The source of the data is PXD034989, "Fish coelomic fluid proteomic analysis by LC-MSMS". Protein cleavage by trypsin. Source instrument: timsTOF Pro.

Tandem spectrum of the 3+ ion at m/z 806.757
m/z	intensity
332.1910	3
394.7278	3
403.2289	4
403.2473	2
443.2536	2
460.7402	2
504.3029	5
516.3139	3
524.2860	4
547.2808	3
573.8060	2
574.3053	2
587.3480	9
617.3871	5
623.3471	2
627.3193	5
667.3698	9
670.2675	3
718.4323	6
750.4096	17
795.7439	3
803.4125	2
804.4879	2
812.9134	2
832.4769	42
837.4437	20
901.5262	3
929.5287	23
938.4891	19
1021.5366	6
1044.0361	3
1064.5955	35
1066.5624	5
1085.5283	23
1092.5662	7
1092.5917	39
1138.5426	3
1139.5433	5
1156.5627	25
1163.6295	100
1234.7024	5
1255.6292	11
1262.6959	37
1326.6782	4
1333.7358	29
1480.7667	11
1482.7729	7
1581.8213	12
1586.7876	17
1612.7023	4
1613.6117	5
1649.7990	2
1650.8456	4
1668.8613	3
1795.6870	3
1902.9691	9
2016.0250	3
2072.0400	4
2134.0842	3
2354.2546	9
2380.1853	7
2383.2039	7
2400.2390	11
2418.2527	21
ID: RLPHLTNPYAVAM(ox)TSYALANAK, probability 99%
PTMs: oxidation on M13; Chemical formula: C108H172N30O31S; Intensity explained: 82%; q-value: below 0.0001; From protein: Complement C3 (A0A674B3H0); Neutral mass: 2417.249 Da; Order taken from the database: R1-H4, N20-K22
Peak identities:
* 332.1910 = y3
* 403.2289 = y4
* 460.7402 = y9-H2O++
* 504.3029 = b4
* 516.3139 = y5
* 573.8060 = b10-NH3++
* 574.3053 = b10-NH3++ M+1
* 587.3480 = y6
* 617.3871 = b5
* 667.3698 = b12++
* 718.4323 = b6
* 750.4096 = y7
* 832.4769 = b7
* 837.4437 = y8
* 929.5287 = b8
* 938.4891 = y9
* 1044.0361 = b19++
* 1064.5955 = a9
* 1085.5283 = y10
* 1092.5662 = y11-CH4SO
* 1092.5917 = b9
* 1138.5426 = y11-H2O
* 1139.5433 = y11-NH3
* 1156.5627 = y11
* 1163.6295 = b10
* 1234.7024 = a11
* 1255.6292 = y12
* 1262.6959 = b11
* 1326.6782 = y13
* 1333.7358 = b12
* 1480.7667 = b13
* 1581.8213 = b14
* 1586.7876 = y15
* 1650.8456 = b15-H2O
* 1668.8613 = b15
* 2016.0250 = b18
* 2418.2527 = precursor